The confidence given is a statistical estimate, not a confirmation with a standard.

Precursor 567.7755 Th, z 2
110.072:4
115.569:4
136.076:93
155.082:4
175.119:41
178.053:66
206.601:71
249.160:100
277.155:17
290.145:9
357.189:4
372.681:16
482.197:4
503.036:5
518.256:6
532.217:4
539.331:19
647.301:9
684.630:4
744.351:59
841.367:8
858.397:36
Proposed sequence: YINPEVEDR
Assignment confidence: 99%
Modifications: none | Theoretical neutral mass: 1133.5353 Da | Explained intensity: 68% | From protein: Multidrug transporter (PFDSM3638_01965, A0A5C0XNY9) | Species: Pyrococcus furiosus | Stretches of unproven order: Y1-I2, V6-E7
Peak identities:
110.072:4 "unassigned"
115.569:4 "unassigned"
136.076:93 "immonium Y"
155.082:4 "unassigned"
175.119:41 "y1"
178.053:66 "unassigned"
206.601:71 "unassigned"
249.160:100 "a2"
277.155:17 "b2"
290.145:9 "y2"
357.189:4 "unassigned"
372.681:16 "y6++"
482.197:4 "unassigned"
503.036:5 "unassigned"
518.256:6 "y4"
532.217:4 "unassigned"
539.331:19 "unassigned"
647.301:9 "y5"
684.630:4 "unassigned"
744.351:59 "y6"
841.367:8 "y7-NH3"
858.397:36 "y7"

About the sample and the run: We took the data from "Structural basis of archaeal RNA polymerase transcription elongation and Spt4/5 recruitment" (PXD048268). The sample comes from Pyrococcus furiosus. Structure-function study of archaeal RNA polymerase and Spt4/5 in Pyrococcus furiosus. Affinity purification-mass spectrometry compared His-tagged RNA polymerase (rpoD-tagged strain) pulldowns with a His-tag-only control strain to identify interacting proteins, four replicates each. Sample details: strain: HisOnly; material: His-tag affinity eluate from cell lysate; genotype: plasmid expressing 6xHis-tag only; treatment: pulldown bait: His-tag only (control); time: 12 hours growth; medium: half-strength SME with yeast extract, peptone, pyruvate; setting: 95 °C, anaerobic. Digestion of the proteins employed trypsin. Acquisition was done on Q Exactive HF.